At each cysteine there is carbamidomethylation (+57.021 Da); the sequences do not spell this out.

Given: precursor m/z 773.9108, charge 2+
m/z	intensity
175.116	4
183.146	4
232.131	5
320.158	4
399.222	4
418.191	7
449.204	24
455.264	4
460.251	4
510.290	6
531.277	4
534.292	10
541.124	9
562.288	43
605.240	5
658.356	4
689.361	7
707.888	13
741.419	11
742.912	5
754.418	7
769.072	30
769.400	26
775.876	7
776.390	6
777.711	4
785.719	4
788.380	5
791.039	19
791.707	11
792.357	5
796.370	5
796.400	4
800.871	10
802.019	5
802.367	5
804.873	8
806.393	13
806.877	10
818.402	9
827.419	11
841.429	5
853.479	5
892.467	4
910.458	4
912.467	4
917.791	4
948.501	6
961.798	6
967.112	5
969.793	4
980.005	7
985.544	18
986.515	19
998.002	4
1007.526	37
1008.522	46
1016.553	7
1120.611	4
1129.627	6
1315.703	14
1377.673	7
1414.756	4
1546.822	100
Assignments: {"232.131": "y(2)", "418.191": "y(4)", "531.277": "y(5)", "741.419": "y(7)", "985.544": "y(9)", "320.158": "b(3)", "449.204": "b(4)", "562.288": "b(5)", "806.393": "b(7)", "1016.553": "b(9)", "1129.627": "b(10)", "1315.703": "b(12)", "1414.756": "b(13)", "534.292": "a(5)", "1546.822": "precursor", "399.222": "internal-GVEI", "455.264": "internal-IPFP", "510.290": "internal-PIIAD"}
Putative IDs:
* YGVEIPFPIIADVN (0.99)
Modified residues: none; Theoretical neutral mass: 1545.8079 Da; Error: -0.5 ppm; Intensity explained: 41%; Backbone bonds with an ion: 8 of 13; Source protein: Peroxiredoxin (CPM_1688, A0A1N5W8P0); Location: 87-100; Protein's organism: Cuniculiplasma divulgatum; Order not fixed by the main ion series: Y1-V3, P6-F7, P8-I9, A11-D12

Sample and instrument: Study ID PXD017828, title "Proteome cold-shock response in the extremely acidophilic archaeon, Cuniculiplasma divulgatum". Sample origin: Cuniculiplasma divulgatum. Conditions of this sample: strain: S5 (JCM 30642T); material: cells; medium: modified DSMZ medium 88. Enzymatic digestion was performed using trypsin.